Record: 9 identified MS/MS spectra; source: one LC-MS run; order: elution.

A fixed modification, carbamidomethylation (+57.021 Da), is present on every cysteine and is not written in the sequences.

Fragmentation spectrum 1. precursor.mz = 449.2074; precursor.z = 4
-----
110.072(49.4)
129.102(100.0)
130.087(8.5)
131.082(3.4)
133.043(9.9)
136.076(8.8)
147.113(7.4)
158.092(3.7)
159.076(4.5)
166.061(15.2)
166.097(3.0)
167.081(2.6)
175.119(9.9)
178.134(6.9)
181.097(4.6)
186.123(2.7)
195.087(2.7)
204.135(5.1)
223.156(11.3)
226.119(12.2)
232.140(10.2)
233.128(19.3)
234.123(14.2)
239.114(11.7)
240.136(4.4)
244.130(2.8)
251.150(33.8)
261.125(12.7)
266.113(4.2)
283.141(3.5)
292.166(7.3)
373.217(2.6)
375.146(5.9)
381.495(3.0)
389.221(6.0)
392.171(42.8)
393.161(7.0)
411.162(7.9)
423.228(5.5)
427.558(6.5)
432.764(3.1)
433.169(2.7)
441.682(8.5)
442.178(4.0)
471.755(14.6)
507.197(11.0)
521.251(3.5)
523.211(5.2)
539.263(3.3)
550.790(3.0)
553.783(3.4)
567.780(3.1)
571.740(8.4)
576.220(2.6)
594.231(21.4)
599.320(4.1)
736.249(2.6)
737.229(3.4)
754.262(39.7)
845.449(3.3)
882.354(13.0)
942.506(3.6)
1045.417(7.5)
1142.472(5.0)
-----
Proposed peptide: LHTGDKPYKCSDCGR
Posterior probability: 0.99
Identified fragments: 110.07 is H immonium, 131.08 is int(TG-CO), 133.04 is C(cam) immonium, 136.08 is Y immonium, 158.09 is y1-NH3, 159.08 is int(TG), 175.12 is y1, 223.16 is a2, 232.14 is y2, 233.13 is int(PY-CO), 239.11 is int(HT), 244.13 is int(DK), 251.15 is b2, 261.13 is int(PY), 292.17 is int(YK), 375.15 is y3-NH3, 381.50 is y9+++, 389.22 is int(KPY), 392.17 is y3, 411.16 is int(HTGD), 433.17 is y7-NH3++, 441.68 is y7++, 507.20 is y4, 523.21 is y8++, 571.74 is y9++, 576.22 is y5-H2O, 594.23 is y5, 736.25 is y6-H2O, 737.23 is y6-NH3, 754.26 is y6, 882.35 is y7, 1045.42 is y8, 1142.47 is y9

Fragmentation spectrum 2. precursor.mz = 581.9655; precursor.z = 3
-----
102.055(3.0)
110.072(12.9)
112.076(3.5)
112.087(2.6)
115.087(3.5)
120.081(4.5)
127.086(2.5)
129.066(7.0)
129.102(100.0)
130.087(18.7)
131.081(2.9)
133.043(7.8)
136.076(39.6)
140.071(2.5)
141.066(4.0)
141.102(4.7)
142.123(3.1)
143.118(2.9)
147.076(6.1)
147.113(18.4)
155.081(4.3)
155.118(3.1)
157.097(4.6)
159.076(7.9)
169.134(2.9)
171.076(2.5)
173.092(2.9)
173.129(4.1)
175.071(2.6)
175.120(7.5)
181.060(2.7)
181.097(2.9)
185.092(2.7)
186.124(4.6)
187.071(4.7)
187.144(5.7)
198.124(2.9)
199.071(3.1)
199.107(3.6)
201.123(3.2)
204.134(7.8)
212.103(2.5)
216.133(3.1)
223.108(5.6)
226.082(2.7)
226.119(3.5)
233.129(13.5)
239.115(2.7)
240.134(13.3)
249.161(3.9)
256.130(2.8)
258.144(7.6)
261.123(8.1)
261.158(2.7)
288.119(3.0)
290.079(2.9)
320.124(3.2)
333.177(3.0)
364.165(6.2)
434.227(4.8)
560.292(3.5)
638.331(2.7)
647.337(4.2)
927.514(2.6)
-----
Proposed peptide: SSYLTQHVRTHTGEK
Posterior probability: 0.90
Identified fragments: 102.06 is E immonium, 110.07 is H immonium, 112.09 is R-NH3 immonium, 129.10 is y1-H2O, 130.09 is y1-NH3, 136.08 is Y immonium, 147.08 is a2, 147.11 is y1, 175.07 is b2, 258.14 is y2-H2O, 288.12 is int(TGE), 320.12 is b3-H2O, 333.18 is y3, 434.23 is y4, 638.33 is y11-H2O++, 647.34 is y11++, 927.51 is y8

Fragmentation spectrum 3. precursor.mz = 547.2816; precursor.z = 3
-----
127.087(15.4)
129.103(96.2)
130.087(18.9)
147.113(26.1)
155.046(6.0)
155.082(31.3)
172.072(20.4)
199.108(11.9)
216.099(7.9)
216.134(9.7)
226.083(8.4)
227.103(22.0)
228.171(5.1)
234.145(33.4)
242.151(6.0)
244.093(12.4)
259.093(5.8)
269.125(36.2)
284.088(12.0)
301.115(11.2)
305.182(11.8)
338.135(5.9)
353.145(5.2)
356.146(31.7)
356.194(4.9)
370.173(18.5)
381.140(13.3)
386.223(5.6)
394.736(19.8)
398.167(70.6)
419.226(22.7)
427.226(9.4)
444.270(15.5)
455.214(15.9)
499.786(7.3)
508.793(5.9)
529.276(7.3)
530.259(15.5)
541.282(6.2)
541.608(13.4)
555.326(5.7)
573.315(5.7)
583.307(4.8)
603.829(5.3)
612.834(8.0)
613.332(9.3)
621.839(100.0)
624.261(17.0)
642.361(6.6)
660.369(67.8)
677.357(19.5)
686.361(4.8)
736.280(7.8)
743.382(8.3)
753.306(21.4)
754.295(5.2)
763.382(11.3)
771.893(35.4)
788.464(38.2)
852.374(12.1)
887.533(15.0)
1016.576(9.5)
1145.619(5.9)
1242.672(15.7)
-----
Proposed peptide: PGNEPEEVKLQNASK
Posterior probability: 0.99
Identified fragments: 127.09 is a2, 129.10 is y1-H2O, 130.09 is y1-NH3, 147.11 is y1, 155.08 is b2, 172.07 is int(GN), 199.11 is int(EP-CO), 216.10 is int(NE-CO), 216.13 is y2-H2O, 226.08 is int(NE-H2O), 227.10 is int(EP), 228.17 is int(VK), 234.15 is y2, 242.15 is int(LQ), 244.09 is int(NE), 259.09 is int(EE), 269.13 is b3, 301.12 is int(GNE), 305.18 is y3, 338.14 is int(EPE-H2O), 356.15 is int(EPE), 356.19 is int(LQN), 370.17 is a4, 381.14 is b4-NH3, 386.22 is y7-NH3++, 394.74 is y7++, 398.17 is b4, 419.23 is y4, 444.27 is y8++, 455.21 is int(PEEV), 499.79 is y9-H2O++, 508.79 is y9++, 529.28 is y5-H2O, 530.26 is y5-NH3, 541.28 is parent-H2O+++, 541.61 is parent-NH3+++, 573.32 is y10++, 583.31 is int(PEEVK), 612.83 is y11-H2O++, 613.33 is y11-NH3++, 621.84 is y11++, 624.26 is b6, 642.36 is y6-H2O, 660.37 is y6, 677.36 is y12-H2O++, 686.36 is y12++, 736.28 is b7-NH3, 743.38 is y13++, 753.31 is b7, 763.38 is y14-NH3++, 771.89 is y14++, 788.46 is y7, 852.37 is b8, 887.53 is y8, 1016.58 is y9, 1145.62 is y10, 1242.67 is y11

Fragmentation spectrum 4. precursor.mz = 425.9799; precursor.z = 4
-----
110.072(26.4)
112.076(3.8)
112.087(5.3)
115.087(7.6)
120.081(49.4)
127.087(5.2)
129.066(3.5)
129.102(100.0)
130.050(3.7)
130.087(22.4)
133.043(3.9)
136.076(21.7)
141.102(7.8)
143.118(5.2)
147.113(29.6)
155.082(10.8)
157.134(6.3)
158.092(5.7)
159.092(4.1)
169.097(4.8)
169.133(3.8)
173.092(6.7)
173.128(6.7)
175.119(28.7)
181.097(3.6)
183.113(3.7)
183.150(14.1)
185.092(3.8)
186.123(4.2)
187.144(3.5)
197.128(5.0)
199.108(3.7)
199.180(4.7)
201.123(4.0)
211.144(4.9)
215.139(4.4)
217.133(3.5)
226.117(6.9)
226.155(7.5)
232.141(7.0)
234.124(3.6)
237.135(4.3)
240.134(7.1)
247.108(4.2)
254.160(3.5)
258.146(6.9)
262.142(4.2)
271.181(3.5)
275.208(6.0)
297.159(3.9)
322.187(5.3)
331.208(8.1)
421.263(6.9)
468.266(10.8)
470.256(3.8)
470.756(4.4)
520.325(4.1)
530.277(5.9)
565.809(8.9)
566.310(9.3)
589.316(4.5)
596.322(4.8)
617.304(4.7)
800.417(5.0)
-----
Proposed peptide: QYVRSVAPGFQHVGR
Posterior probability: 0.90
Identified fragments: 110.07 is H immonium, 112.09 is R-NH3 immonium, 120.08 is F immonium, 136.08 is Y immonium, 158.09 is y1-NH3, 175.12 is y1, 226.12 is int(APG), 232.14 is y2, 240.13 is int(SVA-H2O), 258.15 is int(SVA), 331.21 is y3, 468.27 is y4, 470.76 is b9-H2O++, 530.28 is b4-NH3, 596.32 is y5, 617.30 is b5-NH3, 800.42 is y7

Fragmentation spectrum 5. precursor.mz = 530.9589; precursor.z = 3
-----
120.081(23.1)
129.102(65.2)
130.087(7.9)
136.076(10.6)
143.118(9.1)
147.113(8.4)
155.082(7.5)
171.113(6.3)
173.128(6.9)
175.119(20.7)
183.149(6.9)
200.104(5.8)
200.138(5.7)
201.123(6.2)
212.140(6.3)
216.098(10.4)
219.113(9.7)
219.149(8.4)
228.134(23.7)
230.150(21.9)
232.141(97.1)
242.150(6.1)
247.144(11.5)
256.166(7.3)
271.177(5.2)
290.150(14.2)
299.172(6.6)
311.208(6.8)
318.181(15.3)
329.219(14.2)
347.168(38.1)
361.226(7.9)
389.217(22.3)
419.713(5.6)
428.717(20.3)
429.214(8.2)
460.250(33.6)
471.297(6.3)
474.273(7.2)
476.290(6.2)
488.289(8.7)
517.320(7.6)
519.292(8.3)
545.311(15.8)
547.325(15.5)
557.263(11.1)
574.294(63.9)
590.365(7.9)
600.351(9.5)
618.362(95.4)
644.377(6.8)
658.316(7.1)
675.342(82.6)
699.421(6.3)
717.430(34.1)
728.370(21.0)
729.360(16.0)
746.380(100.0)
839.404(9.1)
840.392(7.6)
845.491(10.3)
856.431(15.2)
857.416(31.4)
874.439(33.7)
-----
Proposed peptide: TKVFAAVQATNLDGR
Posterior probability: 0.99
Identified fragments: 120.08 is F immonium, 143.12 is int(AV-CO), 171.11 is int(AV), 175.12 is y1, 200.10 is int(QA), 200.14 is int(VQ-CO), 212.14 is b2-H2O, 216.10 is int(TN), 219.11 is int(FA), 219.15 is int(VF-CO), 228.13 is int(VQ), 230.15 is b2, 232.14 is y2, 242.15 is int(AAV), 247.14 is int(VF), 290.15 is int(FAA), 299.17 is int(AVQ), 311.21 is b3-H2O, 318.18 is int(VFA), 329.22 is b3, 347.17 is y3, 389.22 is int(VFAA), 428.72 is y8-H2O++, 429.21 is y8-NH3++, 460.25 is y4, 476.29 is b4, 547.33 is b5, 557.26 is y5-NH3, 574.29 is y5, 590.37 is a6, 600.35 is b6-H2O, 618.36 is b6, 658.32 is y6-NH3, 675.34 is y6, 699.42 is b7-H2O, 717.43 is b7, 728.37 is y7-H2O, 746.38 is y7, 845.49 is b8, 856.43 is y8-H2O, 857.42 is y8-NH3, 874.44 is y8

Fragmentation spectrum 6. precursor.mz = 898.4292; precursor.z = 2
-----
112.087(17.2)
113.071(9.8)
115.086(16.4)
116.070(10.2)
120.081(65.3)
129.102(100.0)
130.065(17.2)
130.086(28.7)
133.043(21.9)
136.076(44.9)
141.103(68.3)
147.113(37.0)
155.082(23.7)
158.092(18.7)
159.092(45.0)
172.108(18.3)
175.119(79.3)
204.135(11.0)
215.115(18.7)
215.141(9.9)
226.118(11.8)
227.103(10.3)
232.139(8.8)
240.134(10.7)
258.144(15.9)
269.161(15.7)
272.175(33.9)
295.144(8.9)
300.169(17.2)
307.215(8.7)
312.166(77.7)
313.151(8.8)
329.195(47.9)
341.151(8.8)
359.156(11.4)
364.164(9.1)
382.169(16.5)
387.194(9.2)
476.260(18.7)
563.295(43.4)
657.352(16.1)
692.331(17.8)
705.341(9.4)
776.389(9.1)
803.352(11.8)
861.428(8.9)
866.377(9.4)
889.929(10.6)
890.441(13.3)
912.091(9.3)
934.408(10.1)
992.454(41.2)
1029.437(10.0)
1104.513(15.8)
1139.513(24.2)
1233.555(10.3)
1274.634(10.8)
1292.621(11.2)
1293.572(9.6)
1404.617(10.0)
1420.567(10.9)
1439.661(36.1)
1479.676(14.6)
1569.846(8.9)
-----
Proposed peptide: LWSNRFGNEESFPGR
Posterior probability: 0.99
Identified fragments: 112.09 is R-NH3 immonium, 120.08 is F immonium, 155.08 is int(PG), 158.09 is y1-NH3, 159.09 is W immonium, 175.12 is y1, 215.12 is y2-NH3, 232.14 is y2, 272.18 is a2, 300.17 is b2, 312.17 is y3-NH3, 329.20 is y3, 476.26 is y4, 563.30 is y5, 657.35 is b5, 692.33 is y6, 705.34 is y12++, 861.43 is b7, 889.93 is parent-NH3++, 992.45 is y9, 1104.51 is b9, 1139.51 is y10, 1233.56 is b10, 1479.68 is y13-NH3

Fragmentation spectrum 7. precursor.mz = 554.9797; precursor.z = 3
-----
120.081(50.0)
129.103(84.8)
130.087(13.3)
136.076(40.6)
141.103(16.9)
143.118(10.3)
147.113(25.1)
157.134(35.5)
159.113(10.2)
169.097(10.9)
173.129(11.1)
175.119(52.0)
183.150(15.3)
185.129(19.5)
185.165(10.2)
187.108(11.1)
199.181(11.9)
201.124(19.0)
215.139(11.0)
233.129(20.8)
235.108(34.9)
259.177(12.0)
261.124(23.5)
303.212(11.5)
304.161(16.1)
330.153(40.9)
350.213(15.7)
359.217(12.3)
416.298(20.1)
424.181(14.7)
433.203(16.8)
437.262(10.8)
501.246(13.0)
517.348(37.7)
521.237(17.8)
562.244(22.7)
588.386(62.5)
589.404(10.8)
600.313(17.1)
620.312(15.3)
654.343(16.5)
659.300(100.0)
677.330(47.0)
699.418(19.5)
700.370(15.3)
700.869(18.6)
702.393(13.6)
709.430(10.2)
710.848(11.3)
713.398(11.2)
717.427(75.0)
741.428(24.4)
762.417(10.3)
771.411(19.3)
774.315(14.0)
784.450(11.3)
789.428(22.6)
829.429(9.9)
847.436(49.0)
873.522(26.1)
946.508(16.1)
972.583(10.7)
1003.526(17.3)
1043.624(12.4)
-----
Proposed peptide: PPYYVGLGVEATLKR
Posterior probability: 0.99
Identified fragments: 136.08 is Y immonium, 175.12 is y1, 259.18 is y4++, 303.21 is y2, 350.21 is y6-H2O++, 359.22 is y6++, 416.30 is y3, 437.26 is y8++, 517.35 is y4, 521.24 is b4, 588.39 is y5, 620.31 is b5, 677.33 is b6, 699.42 is y6-H2O, 717.43 is y6, 829.43 is b8-H2O, 847.44 is b8, 873.52 is y8, 946.51 is b9, 1043.62 is y10

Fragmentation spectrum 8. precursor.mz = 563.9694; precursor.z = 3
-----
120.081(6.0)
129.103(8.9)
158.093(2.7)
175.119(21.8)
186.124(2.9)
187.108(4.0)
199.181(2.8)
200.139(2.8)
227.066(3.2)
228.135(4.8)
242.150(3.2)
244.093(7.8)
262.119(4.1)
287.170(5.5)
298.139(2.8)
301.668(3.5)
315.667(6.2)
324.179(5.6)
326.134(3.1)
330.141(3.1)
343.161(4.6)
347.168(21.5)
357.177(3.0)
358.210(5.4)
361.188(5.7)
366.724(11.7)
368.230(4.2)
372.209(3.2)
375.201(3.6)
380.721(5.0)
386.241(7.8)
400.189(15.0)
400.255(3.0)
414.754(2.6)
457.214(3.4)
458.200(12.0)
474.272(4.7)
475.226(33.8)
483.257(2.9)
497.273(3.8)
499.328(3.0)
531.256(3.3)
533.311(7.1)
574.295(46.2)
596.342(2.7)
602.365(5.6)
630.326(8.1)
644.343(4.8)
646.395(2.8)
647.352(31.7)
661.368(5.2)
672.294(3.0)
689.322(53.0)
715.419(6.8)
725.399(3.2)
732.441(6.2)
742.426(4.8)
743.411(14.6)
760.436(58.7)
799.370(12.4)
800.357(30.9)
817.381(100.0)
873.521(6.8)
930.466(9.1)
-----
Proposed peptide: TGKVFNLIQDVQGDR
Posterior probability: 0.99
Identified fragments: 120.08 is F immonium, 158.09 is y1-NH3, 175.12 is y1, 186.12 is int(GK), 200.14 is int(NL-CO), 228.14 is int(NL), 242.15 is int(IQ), 244.09 is int(QD), 262.12 is int(FN), 287.17 is b3, 315.67 is b6-NH3++, 324.18 is b6++, 330.14 is y3-NH3, 343.16 is int(QDV), 347.17 is y3, 357.18 is int(IQD), 361.19 is int(VFN), 368.23 is b4-H2O, 372.21 is b7-NH3++, 375.20 is int(FNL), 380.72 is b7++, 386.24 is b4, 400.19 is y7-H2O++, 457.21 is y4-H2O, 458.20 is y4-NH3, 474.27 is int(VFNL), 475.23 is y4, 533.31 is b5, 574.30 is y5, 630.33 is b6-NH3, 647.35 is b6, 672.29 is y6-NH3, 689.32 is y6, 732.44 is a7, 742.43 is b7-H2O, 743.41 is b7-NH3, 760.44 is b7, 799.37 is y7-H2O, 800.36 is y7-NH3, 817.38 is y7, 873.52 is b8, 930.47 is y8

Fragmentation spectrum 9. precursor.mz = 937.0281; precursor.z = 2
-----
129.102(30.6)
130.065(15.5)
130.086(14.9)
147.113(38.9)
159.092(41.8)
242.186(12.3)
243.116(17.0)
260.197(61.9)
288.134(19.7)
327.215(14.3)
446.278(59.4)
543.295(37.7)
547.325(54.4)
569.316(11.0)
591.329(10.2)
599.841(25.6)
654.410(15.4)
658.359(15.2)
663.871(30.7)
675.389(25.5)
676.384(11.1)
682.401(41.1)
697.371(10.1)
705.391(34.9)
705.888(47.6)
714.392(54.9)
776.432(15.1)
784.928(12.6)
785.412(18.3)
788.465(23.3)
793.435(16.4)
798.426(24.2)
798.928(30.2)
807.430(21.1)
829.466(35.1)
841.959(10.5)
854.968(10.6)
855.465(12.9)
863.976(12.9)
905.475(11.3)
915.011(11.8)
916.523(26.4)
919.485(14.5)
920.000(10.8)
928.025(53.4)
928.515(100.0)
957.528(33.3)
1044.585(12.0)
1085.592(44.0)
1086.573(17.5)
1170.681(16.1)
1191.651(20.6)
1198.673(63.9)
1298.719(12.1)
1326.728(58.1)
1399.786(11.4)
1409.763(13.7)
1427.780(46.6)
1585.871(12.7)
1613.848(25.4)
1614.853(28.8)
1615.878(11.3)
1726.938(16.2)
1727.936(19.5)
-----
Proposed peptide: LGRQNIFQQLQTWLK
Posterior probability: 0.99
Identified fragments: 129.10 is y1-H2O, 130.09 is y1-NH3, 147.11 is y1, 159.09 is W immonium, 242.19 is y2-H2O, 260.20 is y2, 288.13 is int(TW), 327.22 is b3, 446.28 is y3, 543.30 is b9++, 547.33 is y4, 569.32 is b5, 591.33 is b10-NH3++, 599.84 is b10++, 654.41 is a6, 658.36 is y5-NH3, 663.87 is b11++, 675.39 is y5, 682.40 is b6, 705.39 is b12-H2O++, 705.89 is b12-NH3++, 714.39 is b12++, 788.47 is y6, 798.43 is b13-H2O++, 798.93 is b13-NH3++, 807.43 is b13++, 829.47 is b7, 854.97 is b14-H2O++, 855.47 is b14-NH3++, 863.98 is b14++, 916.52 is y7, 928.03 is parent-H2O++, 928.52 is parent-NH3++, 957.53 is b8, 1044.59 is y8, 1085.59 is b9, 1170.68 is a10, 1191.65 is y9, 1198.67 is b10, 1326.73 is b11, 1399.79 is a12, 1409.76 is b12-H2O, 1427.78 is b12, 1585.87 is a13, 1613.85 is b13, 1614.85 is b13 M+1, 1726.94 is b14, 1727.94 is b14 M+1

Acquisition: Recorded for this sample: run type: standard. MS/MS fragmentation: HCD. No biological sample was used; the peptides were synthesised.